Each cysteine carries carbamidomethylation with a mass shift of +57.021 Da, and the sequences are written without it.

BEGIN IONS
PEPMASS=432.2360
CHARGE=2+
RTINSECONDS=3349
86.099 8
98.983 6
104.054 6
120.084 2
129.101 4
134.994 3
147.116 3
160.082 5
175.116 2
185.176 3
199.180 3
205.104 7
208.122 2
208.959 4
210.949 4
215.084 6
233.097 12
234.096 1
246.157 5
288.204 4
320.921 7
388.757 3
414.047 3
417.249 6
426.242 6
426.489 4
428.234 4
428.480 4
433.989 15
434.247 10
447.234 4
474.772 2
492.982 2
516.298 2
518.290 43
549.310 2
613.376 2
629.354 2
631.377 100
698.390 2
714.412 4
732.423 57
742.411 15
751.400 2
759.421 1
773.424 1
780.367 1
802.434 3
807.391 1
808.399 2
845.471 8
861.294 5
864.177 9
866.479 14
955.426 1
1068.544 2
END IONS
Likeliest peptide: MTLTELR - 0.99
Elemental formula: C36H66N10O12S | Error: -0.9 ppm | Precursor neutral mass: 862.457 Da | Order taken from the database: none
Fragment annotation:
175.116: y1 +R
288.204: y2 +L
417.249: y3 +E
518.290: y4 +T
631.377: y5 +L
732.423: y6 +T
233.097: b2 +MT
447.234: b4 +LT
613.376: y5-H2O
714.412: y6-H2O
215.084: b2-H2O
205.104: a2
86.099: imm L/I
104.054: imm M

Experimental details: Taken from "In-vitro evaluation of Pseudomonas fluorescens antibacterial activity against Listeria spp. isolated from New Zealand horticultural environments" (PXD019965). Sample source (organism): Pseudomonas fluorescens. Sample conditions: material: cells; medium: BHI broth; time: 24 h growth; extract: whole-cell lysate, tryptic digest. The digestion used trypsin. Recorded on TripleTOF 6600.